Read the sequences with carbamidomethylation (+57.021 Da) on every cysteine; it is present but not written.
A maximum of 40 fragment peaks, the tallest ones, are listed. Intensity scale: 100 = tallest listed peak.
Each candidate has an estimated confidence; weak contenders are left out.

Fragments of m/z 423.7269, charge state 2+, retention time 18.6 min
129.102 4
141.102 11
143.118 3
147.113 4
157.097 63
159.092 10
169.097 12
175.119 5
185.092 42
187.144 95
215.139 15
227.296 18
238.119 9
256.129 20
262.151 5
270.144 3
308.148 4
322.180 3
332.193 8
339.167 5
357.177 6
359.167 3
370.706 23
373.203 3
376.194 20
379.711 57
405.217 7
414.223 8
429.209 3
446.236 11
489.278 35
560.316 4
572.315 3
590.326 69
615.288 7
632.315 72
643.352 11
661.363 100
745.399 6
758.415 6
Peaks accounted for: 147.113: y(1) | 332.193: y(3) | 446.236: y(4) | 632.315: y(5) | 745.399: y(6) | 373.203: y(6)^2+ | 215.139: b(2) | 129.102: y(1)-H2O | 429.209: y(4)-NH3 | 615.288: y(5)-NH3 | 308.148: y(5)-NH3^2+ | 187.144: a(2) | 159.092: imm. W
Ranking:
- TLWNGQK 99%
Mods: none | Chemical formula: C38H59N11O11 | Monoisotopic mass: 845.4396 Da | Error: -0.4 ppm | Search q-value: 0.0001 | Species: Homo sapiens | Observed mass: 845.439 Da | Residues the ladder does not order: G5-Q6

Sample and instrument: Sample source (organism): Homo sapiens. Digestion: trypsin. Instrument: Orbitrap Exploris 480; fragmentation: HCD.